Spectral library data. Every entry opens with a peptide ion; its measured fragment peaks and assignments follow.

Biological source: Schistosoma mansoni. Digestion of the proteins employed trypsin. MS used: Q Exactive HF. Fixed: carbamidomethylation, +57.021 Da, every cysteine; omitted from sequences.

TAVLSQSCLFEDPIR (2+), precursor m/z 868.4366
120.080	3	immonium F
128.123	3	?
129.102	2	?
129.749	2	?
136.075	3	?
145.097	15	a2
147.078	2	?
166.005	2	?
170.579	2	?
173.092	38	b2
173.128	2	?
175.118	12	y1
177.101	9	?
183.149	2	?
185.164	10	VL-CO internal
194.993	2	?
200.189	2	?
206.582	2	?
213.160	3	VL internal
216.098	4	SQ internal
227.138	8	?
238.248	2	?
242.378	2	?
243.107	3	?
268.128	6	?
272.160	42	b3
273.134	3	?
300.170	2	?
301.128	4	?
332.194	2	?
341.180	2	?
347.238	6	?
370.171	4	?
385.255	64	y3
393.794	4	?
393.839	12	?
393.869	10	?
457.236	3	?
479.458	3	?
500.282	6	y4
516.151	4	?
629.326	4	y5
637.993	3	?
726.593	3	?
776.391	23	y6
889.478	13	y7
912.781	4	?
1049.506	29	y8
1136.537	71	y9
1264.589	18	y10
1334.602	7	b12-NH3
1351.626	100	b12
1464.718	44	y12
1478.939	5	?
1524.594	7	?
1574.948	6	?
1575.352	54	?
1575.587	21	?
Probability correct: 0.99

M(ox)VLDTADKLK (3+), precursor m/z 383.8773
84.045	8	?
84.081	53	immonium K-NH3
86.097	100	immonium L/I
87.055	9	?
88.039	13	immonium D
91.055	7	?
101.071	6	?
110.071	21	?
120.081	31	?
127.087	15	?
129.102	68	y1-H2O
130.086	20	y1-NH3
136.075	59	?
145.097	8	?
147.044	5	?
147.113	23	y1
155.118	25	?
162.090	7	?
171.076	5	?
175.119	19	?
183.112	10	b2-CH4SO
199.144	21	?
201.123	11	?
207.113	49	?
219.116	36	a2
223.144	6	?
226.118	15	?
229.118	9	?
235.118	25	?
242.186	9	y2-H2O
244.129	16	?
247.111	10	b2
260.196	21	y2
262.150	12	?
296.196	9	b3-CH4SO
338.173	7	?
339.203	7	?
357.212	13	DKL internal
360.195	8	b3
388.290	22	y3
397.168	5	?
397.199	5	?
411.223	22	b4-CH4SO
416.260	21	?
421.211	5	?
428.249	12	ADKL internal
439.217	14	?
452.225	11	?
485.309	5	y4-H2O
494.259	12	?
503.317	55	y4
512.270	32	b5-CH4SO
531.287	52	?
553.272	8	?
574.354	36	y5
644.324	8	?
666.355	7	?
675.403	31	y6
735.378	6	?
753.388	36	?
772.421	11	y7-H2O
790.432	29	y7
890.449	7	?
913.496	20	?
Probability correct: 0.99

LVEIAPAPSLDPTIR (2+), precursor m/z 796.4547
136.075	13	?
141.102	1	AP-CO internal
167.081	2	?
169.097	3	AP internal
175.119	7	y1
185.128	4	IA internal
185.164	11	a2
197.128	2	TI-H2O internal
212.102	11	?
213.159	14	b2
215.138	3	TI internal
229.118	5	VE internal
233.128	5	?
243.134	3	EI internal
250.118	2	?
261.123	4	?
278.113	2	?
284.195	1	?
288.202	1	y2
314.170	5	EIA internal
330.144	2	?
342.201	22	b3
358.140	1	?
368.218	3	?
375.165	6	?
398.903	2	?
413.204	2	PSLD internal
413.239	6	VEIA internal
427.255	2	?
427.289	1	a4
449.753	2	y8²⁺
451.266	3	?
455.285	4	b4
468.292	1	y4-H2O
469.278	2	y4-NH3
473.167	4	?
486.302	52	y4
488.249	2	?
490.191	7	?
510.233	1	?
548.282	1	?
565.310	4	?
601.332	1	y5
636.228	2	?
653.256	1	?
678.392	2	?
758.418	2	?
775.443	43	?
801.442	1	y7
898.499	18	y8
938.507	43	?
969.532	3	y9
1053.534	21	?
1066.586	100	y10
1137.622	22	y11
1216.595	17	?
1250.706	4	y12
1313.626	2	?
1330.639	23	?
1341.616	1	?
1379.747	1	y13
1427.687	2	?
1595.491	2	?
1595.745	5	?
Probability correct: 0.99

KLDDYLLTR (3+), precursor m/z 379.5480
80.336	2	?
84.081	31	immonium K-NH3
86.097	100	immonium L/I
88.039	2	immonium D
91.055	3	?
112.087	2	immonium R-NH3
115.086	2	?
116.071	3	?
119.049	2	?
120.080	6	?
129.102	10	?
130.086	3	?
136.075	52	immonium Y
144.076	2	?
147.112	5	?
158.092	6	y1-NH3
171.113	2	?
175.119	24	y1
187.144	2	LT-CO internal
197.165	3	?
199.180	3	?
214.191	2	a2
215.113	1	?
215.139	3	LT internal
232.140	2	?
247.144	5	?
259.139	9	y2-NH3
260.196	2	?
276.166	25	y2
285.228	2	?
294.181	3	?
302.153	1	?
310.187	4	?
339.204	3	b3-H2O
344.145	3	LDD internal
345.223	4	?
354.213	2	?
357.212	13	b3
371.239	4	y3-H2O
372.224	3	y3-NH3
377.255	3	?
389.250	80	y3
394.125	3	DDY internal
425.222	1	?
426.233	11	?
444.246	1	a4
454.229	5	b4-H2O
455.214	2	b4-NH3
472.240	21	b4
476.264	6	?
486.232	3	?
502.334	20	y4
547.324	1	?
555.338	1	?
589.299	2	?
589.348	2	?
590.287	1	?
595.329	4	?
607.308	9	a5
617.293	4	b5-H2O
635.302	19	b5
646.369	16	?
720.396	2	a6
748.389	2	b6
Probability correct: 0.99